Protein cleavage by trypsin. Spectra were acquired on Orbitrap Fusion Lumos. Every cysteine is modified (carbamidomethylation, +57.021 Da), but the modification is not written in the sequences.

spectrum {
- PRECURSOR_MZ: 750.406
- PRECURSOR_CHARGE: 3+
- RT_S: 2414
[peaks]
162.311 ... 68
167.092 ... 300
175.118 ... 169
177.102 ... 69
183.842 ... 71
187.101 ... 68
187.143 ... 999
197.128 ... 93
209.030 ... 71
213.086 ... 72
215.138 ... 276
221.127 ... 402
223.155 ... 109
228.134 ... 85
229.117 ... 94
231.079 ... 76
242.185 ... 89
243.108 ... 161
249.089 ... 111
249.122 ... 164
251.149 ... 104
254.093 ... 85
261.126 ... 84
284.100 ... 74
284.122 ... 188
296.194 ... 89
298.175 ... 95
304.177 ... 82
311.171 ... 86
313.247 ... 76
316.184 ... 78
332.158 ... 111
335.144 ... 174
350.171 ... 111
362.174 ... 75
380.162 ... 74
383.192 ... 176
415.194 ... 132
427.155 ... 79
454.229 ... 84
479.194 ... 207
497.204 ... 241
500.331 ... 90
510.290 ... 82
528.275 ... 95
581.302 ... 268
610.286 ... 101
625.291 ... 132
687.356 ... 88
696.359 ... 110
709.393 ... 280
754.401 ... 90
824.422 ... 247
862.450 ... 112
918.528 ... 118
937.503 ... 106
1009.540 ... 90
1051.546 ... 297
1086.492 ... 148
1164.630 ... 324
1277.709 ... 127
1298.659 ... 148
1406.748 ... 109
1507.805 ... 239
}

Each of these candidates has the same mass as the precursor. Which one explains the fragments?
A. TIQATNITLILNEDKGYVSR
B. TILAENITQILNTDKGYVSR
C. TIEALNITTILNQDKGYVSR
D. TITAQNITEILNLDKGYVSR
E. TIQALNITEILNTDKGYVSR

D. Matches among the b and y ions: 8 for A, 5 for B, 5 for C, 13 for D and 5 for E.

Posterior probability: 99%
Fragment matches:
ion	m/z
a2	187.143
y10	1164.630
y9	1051.546
y6	709.393
b2	215.138
y5	581.302
y7	824.422
y13	1507.805
y1	175.118
int QN	243.108
int TAQN	415.194
y11	1277.709
int YVS-H2O	332.158
int YVS	350.171
y12	1406.748
y8	937.503
b3-H2O	298.175
int LD	229.117
b2-H2O	197.128
y13(2+)	754.401
int NI	228.134
b3	316.184